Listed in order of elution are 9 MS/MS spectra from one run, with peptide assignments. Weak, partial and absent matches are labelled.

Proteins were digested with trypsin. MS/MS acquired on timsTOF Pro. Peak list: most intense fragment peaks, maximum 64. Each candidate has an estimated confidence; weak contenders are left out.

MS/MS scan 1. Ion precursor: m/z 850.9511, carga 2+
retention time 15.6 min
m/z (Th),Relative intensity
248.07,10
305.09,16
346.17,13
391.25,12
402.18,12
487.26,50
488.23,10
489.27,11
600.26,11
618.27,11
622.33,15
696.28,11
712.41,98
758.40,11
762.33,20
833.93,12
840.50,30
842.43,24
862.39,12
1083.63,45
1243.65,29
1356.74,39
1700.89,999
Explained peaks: int. C[Carbamidomethyl]SG 305.09, y4 487.26, b6-H2O 600.26, b6 618.27, y11^2 622.33, y6 712.41, b8 762.33, y7 840.50, precursor-NH3^2 842.43, y10 1083.63, y11 1243.65, y12 1356.74, precursor 1700.89
Best hit: AAMAIC[Carbamidomethyl]SGVKPKPNTR (0.90)
Elemental formula: C71H125N23O21S2
Monoisotopic mass: 1699.8862 Da
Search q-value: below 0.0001

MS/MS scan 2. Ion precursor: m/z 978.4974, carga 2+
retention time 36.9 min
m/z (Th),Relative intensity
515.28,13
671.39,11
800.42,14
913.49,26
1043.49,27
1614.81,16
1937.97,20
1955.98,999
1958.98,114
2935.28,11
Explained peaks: y5 515.28, y6 671.39, b8 800.42, b9 913.49, y9 1043.49, y15 1614.81, precursor 1955.98
Best hit: VIEGSTVNLPC[Carbamidomethyl]DRPPSSK (0.90)
Elemental formula: C82H138N24O29S
Monoisotopic mass: 1954.9782 Da
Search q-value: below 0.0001

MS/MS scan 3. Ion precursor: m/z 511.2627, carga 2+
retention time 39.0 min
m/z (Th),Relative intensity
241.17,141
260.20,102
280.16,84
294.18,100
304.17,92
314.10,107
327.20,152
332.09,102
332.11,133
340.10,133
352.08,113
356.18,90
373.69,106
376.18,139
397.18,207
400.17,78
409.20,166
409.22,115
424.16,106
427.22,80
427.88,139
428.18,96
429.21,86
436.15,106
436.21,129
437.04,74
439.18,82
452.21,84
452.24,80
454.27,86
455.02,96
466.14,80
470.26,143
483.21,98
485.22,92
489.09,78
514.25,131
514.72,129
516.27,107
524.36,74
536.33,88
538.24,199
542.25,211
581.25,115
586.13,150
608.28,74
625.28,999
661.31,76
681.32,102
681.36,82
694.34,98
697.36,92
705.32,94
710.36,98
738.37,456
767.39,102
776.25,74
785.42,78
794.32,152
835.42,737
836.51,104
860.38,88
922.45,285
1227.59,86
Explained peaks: y2 294.18, int. SED-H2O 314.10, int. SED 332.11, y3 409.20, int. PLSE 427.22, y4 538.24, int. PLSED 542.25, y5 625.28, y6 738.37, y7 835.42, y8 922.45
Best hit: VSPLSEDFK (0.99)
Elemental formula: C46H72N10O16
Monoisotopic mass: 1020.5128 Da
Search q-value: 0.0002

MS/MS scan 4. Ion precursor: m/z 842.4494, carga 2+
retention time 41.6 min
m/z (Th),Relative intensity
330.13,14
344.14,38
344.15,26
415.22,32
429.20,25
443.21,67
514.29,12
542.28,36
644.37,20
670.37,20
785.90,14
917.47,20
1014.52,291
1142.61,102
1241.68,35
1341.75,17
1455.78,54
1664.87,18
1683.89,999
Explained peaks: int. DDV 330.13, b3 344.14, a4 415.22, int. DDVV 429.20, b4 443.21, a5 514.29, b5 542.28, y6 644.37, b6 670.37, y15^2 785.90, y9 917.47, y10 1014.52, y11 1142.61, y12 1241.68, y14 1455.78, precursor 1683.89
Best hit: IDDVVKPGTDEVIAGR (0.99)
Elemental formula: C72H122N20O26
Monoisotopic mass: 1682.8839 Da
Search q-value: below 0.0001

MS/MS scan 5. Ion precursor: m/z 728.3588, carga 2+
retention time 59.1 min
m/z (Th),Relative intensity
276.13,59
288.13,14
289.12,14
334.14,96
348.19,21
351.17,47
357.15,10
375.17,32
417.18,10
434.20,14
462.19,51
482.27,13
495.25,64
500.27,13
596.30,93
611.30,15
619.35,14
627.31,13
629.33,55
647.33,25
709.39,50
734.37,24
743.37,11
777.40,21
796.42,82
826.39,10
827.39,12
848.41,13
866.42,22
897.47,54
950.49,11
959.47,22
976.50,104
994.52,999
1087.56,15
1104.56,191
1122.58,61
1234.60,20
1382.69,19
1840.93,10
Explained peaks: int. FQ 276.13, b3 334.14, y3 348.19, a4 434.20, b4 462.19, y4 495.25, y5 596.30, int. PTSLTF 647.33, y6 709.39, y7 796.42, y8 897.47, y9-H2O 976.50, y9 994.52, y10-H2O 1104.56, y10 1122.58
Best hit: DAFQPTSLTFSNK (0.99)
Elemental formula: C65H98N16O22
Monoisotopic mass: 1454.7042 Da
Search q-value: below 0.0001

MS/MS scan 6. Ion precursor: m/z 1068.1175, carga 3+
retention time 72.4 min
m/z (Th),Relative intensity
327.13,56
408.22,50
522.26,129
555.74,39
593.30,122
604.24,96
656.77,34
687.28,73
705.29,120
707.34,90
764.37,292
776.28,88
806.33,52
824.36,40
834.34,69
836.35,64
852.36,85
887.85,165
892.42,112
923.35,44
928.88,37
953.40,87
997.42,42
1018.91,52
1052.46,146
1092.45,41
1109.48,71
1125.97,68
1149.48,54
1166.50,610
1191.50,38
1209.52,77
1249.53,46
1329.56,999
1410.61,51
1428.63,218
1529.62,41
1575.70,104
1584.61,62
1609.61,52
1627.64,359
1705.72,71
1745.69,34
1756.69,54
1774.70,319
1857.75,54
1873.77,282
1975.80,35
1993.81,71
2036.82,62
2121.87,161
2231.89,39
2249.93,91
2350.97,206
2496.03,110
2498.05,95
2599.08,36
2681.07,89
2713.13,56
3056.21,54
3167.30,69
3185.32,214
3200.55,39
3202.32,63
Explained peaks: b2 327.13, y3 408.22, y4 522.26, y5 593.30, b4 604.24, y12-NH3^2 656.77, b5-H2O 687.28, b5 705.29, y6 707.34, y7 764.37, a6 824.36, b6-H2O 834.34, b6 852.36, y8 892.42, b7 953.40, y17^2 997.42, y9 1052.46, y10-NH3 1092.45, y10 1109.48, y11 1166.50, b9 1209.52, y21^2 1249.53, y12 1329.56, y13 1428.63, y14 1575.70, b12-H2O 1609.61, b12 1627.64, b13-H2O 1756.69, b13 1774.70, b14 1873.77, y17-H2O 1975.80, y17 1993.81, b15 2036.82, y18 2121.87, y19 2249.93, y20 2350.97, y21 2498.05, y22 2599.08, b22 2681.07, y23 2713.13, b25 3056.21, precursor 3202.32
Best hit: YYYNTFTQQC[Carbamidomethyl]EEFVYGGC[Carbamidomethyl]QGNANNFK (0.99)
Elemental formula: C142H192N36O46S2
Monoisotopic mass: 3201.3233 Da
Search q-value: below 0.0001

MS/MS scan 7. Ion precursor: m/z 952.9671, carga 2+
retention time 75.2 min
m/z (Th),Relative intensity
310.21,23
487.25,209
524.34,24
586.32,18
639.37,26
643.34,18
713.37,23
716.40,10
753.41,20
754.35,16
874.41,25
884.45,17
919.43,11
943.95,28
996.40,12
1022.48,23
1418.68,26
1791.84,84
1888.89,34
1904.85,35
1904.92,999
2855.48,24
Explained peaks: b3 310.21, y5 487.25, b5 524.34, y6 586.32, b6 639.37, y7 643.34, b7 753.41, y9 874.41, b8 884.45, precursor-H2O^2 943.95, b13 1418.68, y17 1791.84, precursor 1904.92
Best hit: IPVLTDNMFC[Carbamidomethyl]AGVPEGGK (0.99)
Elemental formula: C83H133N21O26S2
Monoisotopic mass: 1903.9172 Da
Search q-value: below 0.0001

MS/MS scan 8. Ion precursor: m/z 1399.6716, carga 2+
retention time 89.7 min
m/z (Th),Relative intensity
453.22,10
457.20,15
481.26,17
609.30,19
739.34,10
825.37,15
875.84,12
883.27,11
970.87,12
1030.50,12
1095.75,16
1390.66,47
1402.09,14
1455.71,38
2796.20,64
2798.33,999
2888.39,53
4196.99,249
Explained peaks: b4 457.20, y4 609.30, y6 825.37, b9 1030.50, precursor-H2O^2 1390.66, y12 1455.71, precursor 2798.33
Best hit: NNVEVAQFQNQAPGYLSLSEEFWK (0.60)

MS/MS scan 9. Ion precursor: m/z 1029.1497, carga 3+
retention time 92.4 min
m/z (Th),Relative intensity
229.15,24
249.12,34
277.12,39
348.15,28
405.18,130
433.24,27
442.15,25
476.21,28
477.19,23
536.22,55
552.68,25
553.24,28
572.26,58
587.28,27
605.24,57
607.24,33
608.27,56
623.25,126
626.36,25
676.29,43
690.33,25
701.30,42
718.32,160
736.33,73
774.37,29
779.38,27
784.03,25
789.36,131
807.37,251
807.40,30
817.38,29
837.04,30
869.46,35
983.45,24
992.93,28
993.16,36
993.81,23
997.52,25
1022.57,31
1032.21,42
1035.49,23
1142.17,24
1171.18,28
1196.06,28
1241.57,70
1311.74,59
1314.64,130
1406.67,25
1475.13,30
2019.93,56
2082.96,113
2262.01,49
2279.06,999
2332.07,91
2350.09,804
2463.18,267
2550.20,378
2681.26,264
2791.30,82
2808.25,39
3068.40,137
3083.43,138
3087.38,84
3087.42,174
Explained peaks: a2 249.12, b2 277.12, b3 405.18, b4 536.22, y4 572.26, b5-H2O 605.24, b5 623.25, b6-H2O 718.32, b6 736.33, a7 779.38, b7-H2O 789.36, b7 807.37, y7 869.46, y8 997.52, y17 2082.96, y19-NH3 2262.01, y19 2279.06, y20-H2O 2332.07, y20 2350.09, y21 2463.18, y22 2550.20, y23 2681.26, y24-H2O 2791.30
Best hit: FEQMSIAPVVYNYC[Carbamidomethyl]DEAAQIALHMER (0.90)
Elemental formula: C135H205N35O42S3
Monoisotopic mass: 3084.4143 Da
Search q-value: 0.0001